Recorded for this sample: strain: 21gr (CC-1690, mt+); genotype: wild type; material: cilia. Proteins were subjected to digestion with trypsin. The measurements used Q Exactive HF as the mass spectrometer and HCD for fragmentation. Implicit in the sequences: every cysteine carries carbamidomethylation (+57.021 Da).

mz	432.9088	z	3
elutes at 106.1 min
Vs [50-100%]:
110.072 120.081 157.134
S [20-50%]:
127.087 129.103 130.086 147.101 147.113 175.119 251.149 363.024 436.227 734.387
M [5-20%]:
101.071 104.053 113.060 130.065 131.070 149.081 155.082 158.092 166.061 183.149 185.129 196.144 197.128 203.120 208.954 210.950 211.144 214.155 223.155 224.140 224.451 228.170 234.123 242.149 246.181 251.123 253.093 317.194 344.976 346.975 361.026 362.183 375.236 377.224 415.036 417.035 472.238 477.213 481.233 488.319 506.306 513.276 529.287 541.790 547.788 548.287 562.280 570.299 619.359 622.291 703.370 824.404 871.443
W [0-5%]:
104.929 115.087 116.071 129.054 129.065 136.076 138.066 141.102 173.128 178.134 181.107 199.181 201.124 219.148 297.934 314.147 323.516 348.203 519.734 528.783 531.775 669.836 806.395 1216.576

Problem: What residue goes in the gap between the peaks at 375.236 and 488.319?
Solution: The interval measures 113.083 and matches leucine or isoleucine (L/I), residue mass 113.084.

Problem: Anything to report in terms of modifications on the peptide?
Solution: Nope.

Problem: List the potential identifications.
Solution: {"ALQLHDMLSIR": "99%"}

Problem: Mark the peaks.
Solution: {"H immonium": 110.072, "a(2)": 157.134, "y(7)++": 436.227, "y(1)": 175.119, "y(6)": 734.387, "y(5)": 619.359, "y(7)": 871.443, "M immonium": 104.053, "y(3)": 375.236, "b(2)": 185.129, "y(9)-NH3++": 548.287, "y(9)-H2O++": 547.788, "Q immonium": 101.071, "y(4)": 488.319, "y(1)-NH3": 158.092}

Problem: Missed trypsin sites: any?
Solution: Zero.

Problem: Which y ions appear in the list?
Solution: y1, y3, y4, y5, y6 and y7.

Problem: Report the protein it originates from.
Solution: AAA+ ATPase domain-containing protein (CHLRE_06g297850v5, A0A2K3DQQ4), residues 2715 to 2725.